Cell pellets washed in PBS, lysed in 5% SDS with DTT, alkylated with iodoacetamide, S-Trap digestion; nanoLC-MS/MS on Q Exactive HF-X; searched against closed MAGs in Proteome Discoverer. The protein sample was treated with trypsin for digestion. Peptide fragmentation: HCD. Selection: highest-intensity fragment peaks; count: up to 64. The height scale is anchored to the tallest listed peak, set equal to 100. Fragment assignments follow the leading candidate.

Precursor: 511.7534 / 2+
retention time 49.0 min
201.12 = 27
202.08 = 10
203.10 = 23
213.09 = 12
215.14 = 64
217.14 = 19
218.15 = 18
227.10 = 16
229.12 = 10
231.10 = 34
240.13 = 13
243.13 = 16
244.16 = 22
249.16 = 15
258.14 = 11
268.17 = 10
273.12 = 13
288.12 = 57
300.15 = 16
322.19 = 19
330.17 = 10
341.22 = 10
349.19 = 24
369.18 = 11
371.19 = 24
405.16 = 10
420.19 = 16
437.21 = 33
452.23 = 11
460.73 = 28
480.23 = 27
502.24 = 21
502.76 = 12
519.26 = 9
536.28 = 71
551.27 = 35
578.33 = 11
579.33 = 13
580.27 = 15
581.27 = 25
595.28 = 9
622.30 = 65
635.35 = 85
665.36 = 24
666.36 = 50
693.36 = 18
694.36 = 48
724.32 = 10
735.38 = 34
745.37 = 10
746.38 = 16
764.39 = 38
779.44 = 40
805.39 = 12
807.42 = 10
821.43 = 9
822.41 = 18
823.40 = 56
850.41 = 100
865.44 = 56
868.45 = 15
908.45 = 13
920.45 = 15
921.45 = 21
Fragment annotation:
  201.12 y2-17
  218.15 y2
  288.12 b3
  300.15 internal ADL
  349.19 y3
  371.19 internal ADLA
  405.16 internal AAMM
  480.23 y4
  551.27 y5
  622.30 y6
  735.38 y7
  850.41 y8
  921.45 y9
Potential peptides:
* TADLAAMMAK [99%]
Modified residues: none | Molecular formula: C42H75N11O14S2 | Error: -1.4 ppm | Matched intensity: 28% | Observed mass: 1021.492 Da | Residues the ladder does not order: A9-K10